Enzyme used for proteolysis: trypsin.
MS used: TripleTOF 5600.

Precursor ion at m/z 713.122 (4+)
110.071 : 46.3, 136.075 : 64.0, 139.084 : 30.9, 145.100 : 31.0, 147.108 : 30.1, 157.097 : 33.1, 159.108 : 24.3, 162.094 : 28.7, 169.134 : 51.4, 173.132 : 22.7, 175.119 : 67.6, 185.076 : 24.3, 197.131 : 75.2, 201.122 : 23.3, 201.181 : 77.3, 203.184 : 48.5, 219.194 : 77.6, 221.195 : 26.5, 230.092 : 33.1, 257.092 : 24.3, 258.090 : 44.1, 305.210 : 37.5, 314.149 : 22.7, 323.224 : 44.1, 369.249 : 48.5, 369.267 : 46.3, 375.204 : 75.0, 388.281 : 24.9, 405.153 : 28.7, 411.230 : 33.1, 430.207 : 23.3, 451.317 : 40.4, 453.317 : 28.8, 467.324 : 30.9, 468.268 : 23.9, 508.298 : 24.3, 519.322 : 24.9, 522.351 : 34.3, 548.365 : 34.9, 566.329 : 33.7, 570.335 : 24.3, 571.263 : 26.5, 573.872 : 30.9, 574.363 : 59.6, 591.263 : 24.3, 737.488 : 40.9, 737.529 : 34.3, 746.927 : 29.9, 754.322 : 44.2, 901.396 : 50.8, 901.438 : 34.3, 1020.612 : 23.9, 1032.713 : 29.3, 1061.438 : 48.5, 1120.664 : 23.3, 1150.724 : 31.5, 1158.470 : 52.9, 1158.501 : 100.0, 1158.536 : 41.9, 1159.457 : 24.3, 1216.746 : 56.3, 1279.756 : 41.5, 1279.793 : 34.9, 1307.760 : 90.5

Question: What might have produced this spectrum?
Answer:
1. [+304.2054]-K[+304.2054]PVVDC[+57.0215]VVSVPC[+57.0215]FYTDAER	near certain, 99%

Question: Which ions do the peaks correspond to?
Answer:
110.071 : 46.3 none, 136.075 : 64.0 Imm-Y, 139.084 : 30.9 none, 145.100 : 31.0 none, 147.108 : 30.1 none, 157.097 : 33.1 none, 159.108 : 24.3 none, 162.094 : 28.7 none, 169.134 : 51.4 none, 173.132 : 22.7 none, 175.119 : 67.6 y1, 185.076 : 24.3 none, 197.131 : 75.2 none, 201.122 : 23.3 none, 201.181 : 77.3 none, 203.184 : 48.5 none, 219.194 : 77.6 none, 221.195 : 26.5 none, 230.092 : 33.1 none, 257.092 : 24.3 none, 258.090 : 44.1 none, 305.210 : 37.5 none, 314.149 : 22.7 none, 323.224 : 44.1 none, 369.249 : 48.5 none, 369.267 : 46.3 b1²⁺, 375.204 : 75.0 y3, 388.281 : 24.9 none, 405.153 : 28.7 none, 411.230 : 33.1 none, 430.207 : 23.3 none, 451.317 : 40.4 none, 453.317 : 28.8 none, 467.324 : 30.9 b3²⁺, 468.268 : 23.9 none, 508.298 : 24.3 none, 519.322 : 24.9 none, 522.351 : 34.3 none, 548.365 : 34.9 none, 566.329 : 33.7 none, 570.335 : 24.3 none, 571.263 : 26.5 none, 573.872 : 30.9 none, 574.363 : 59.6 b5²⁺, 591.263 : 24.3 y5, 737.488 : 40.9 none, 737.529 : 34.3 none, 746.927 : 29.9 none, 754.322 : 44.2 y6, 901.396 : 50.8 y7, 901.438 : 34.3 none, 1020.612 : 23.9 none, 1032.713 : 29.3 b4, 1061.438 : 48.5 y8, 1120.664 : 23.3 none, 1150.724 : 31.5 none, 1158.470 : 52.9 none, 1158.501 : 100.0 y9, 1158.536 : 41.9 none, 1159.457 : 24.3 none, 1216.746 : 56.3 none, 1279.756 : 41.5 none, 1279.793 : 34.9 none, 1307.760 : 90.5 b6

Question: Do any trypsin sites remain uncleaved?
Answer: None.

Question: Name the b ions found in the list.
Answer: b1, b3, b4, b5 and b6.

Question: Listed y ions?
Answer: y1, y3, y5, y6, y7, y8 and y9.

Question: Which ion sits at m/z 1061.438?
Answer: m/z 1061.438 = y8; the last 8 residues (CFYTDAER), charge 1+.